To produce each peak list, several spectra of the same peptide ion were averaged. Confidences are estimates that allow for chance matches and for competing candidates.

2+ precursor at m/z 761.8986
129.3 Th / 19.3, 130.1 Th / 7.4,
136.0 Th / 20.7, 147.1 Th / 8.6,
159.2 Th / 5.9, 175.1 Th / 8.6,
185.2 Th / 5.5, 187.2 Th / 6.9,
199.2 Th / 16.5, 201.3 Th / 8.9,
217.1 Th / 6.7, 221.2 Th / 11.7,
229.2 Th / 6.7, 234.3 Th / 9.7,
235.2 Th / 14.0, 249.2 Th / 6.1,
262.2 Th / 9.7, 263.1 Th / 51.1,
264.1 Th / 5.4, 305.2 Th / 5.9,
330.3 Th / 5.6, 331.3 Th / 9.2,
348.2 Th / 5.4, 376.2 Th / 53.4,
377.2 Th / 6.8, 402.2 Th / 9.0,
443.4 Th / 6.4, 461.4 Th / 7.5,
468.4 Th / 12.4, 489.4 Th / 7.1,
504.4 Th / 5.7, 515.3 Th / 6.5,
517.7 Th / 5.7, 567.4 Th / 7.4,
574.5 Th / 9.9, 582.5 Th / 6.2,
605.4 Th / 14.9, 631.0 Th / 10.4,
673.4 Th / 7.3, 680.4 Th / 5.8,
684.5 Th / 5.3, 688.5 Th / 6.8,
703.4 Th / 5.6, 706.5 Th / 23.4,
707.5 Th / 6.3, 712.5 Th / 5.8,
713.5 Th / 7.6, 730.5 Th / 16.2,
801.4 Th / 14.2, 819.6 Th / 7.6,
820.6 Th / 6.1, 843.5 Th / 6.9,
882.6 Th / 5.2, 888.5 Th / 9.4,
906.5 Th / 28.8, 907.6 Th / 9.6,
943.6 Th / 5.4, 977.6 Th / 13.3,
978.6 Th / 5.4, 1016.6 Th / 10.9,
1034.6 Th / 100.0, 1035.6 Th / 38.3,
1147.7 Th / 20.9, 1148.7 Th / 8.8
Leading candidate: FDLIGASITHYASK
Estimated probability: 0.99
Other possibilities: -
Bonds covered: 12 of 13
Order taken from the database: F1-D2
Annotation:
129.3 Th / 19.3 none, 130.1 Th / 7.4 none,
136.0 Th / 20.7 none, 147.1 Th / 8.6 y(1),
159.2 Th / 5.9 none, 175.1 Th / 8.6 none,
185.2 Th / 5.5 none, 187.2 Th / 6.9 none,
199.2 Th / 16.5 none, 201.3 Th / 8.9 none,
217.1 Th / 6.7 y(2)-17, 221.2 Th / 11.7 none,
229.2 Th / 6.7 none, 234.3 Th / 9.7 y(2),
235.2 Th / 14.0 a(2), 249.2 Th / 6.1 none,
262.2 Th / 9.7 none, 263.1 Th / 51.1 b(2),
264.1 Th / 5.4 none, 305.2 Th / 5.9 y(3),
330.3 Th / 5.6 none, 331.3 Th / 9.2 none,
348.2 Th / 5.4 a(3), 376.2 Th / 53.4 b(3),
377.2 Th / 6.8 b(3) isotope, 402.2 Th / 9.0 none,
443.4 Th / 6.4 none, 461.4 Th / 7.5 a(4),
468.4 Th / 12.4 y(4), 489.4 Th / 7.1 b(4),
504.4 Th / 5.7 none, 515.3 Th / 6.5 none,
517.7 Th / 5.7 none, 567.4 Th / 7.4 none,
574.5 Th / 9.9 y(11)^2+, 582.5 Th / 6.2 none,
605.4 Th / 14.9 y(5), 631.0 Th / 10.4 y(12)^2+,
673.4 Th / 7.3 none, 680.4 Th / 5.8 none,
684.5 Th / 5.3 none, 688.5 Th / 6.8 none,
703.4 Th / 5.6 none, 706.5 Th / 23.4 y(6),
707.5 Th / 6.3 y(6) isotope, 712.5 Th / 5.8 none,
713.5 Th / 7.6 none, 730.5 Th / 16.2 none,
801.4 Th / 14.2 none, 819.6 Th / 7.6 y(7),
820.6 Th / 6.1 none, 843.5 Th / 6.9 none,
882.6 Th / 5.2 none, 888.5 Th / 9.4 y(8)-18,
906.5 Th / 28.8 y(8), 907.6 Th / 9.6 y(8) isotope,
943.6 Th / 5.4 none, 977.6 Th / 13.3 y(9),
978.6 Th / 5.4 y(9) isotope, 1016.6 Th / 10.9 y(10)-18,
1034.6 Th / 100.0 y(10), 1035.6 Th / 38.3 y(10) isotope,
1147.7 Th / 20.9 y(11), 1148.7 Th / 8.8 y(11) isotope

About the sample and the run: Taxonomy: Zea mays. Fragmentation mode: HCD. Fragment tolerance: 0.5 m/z.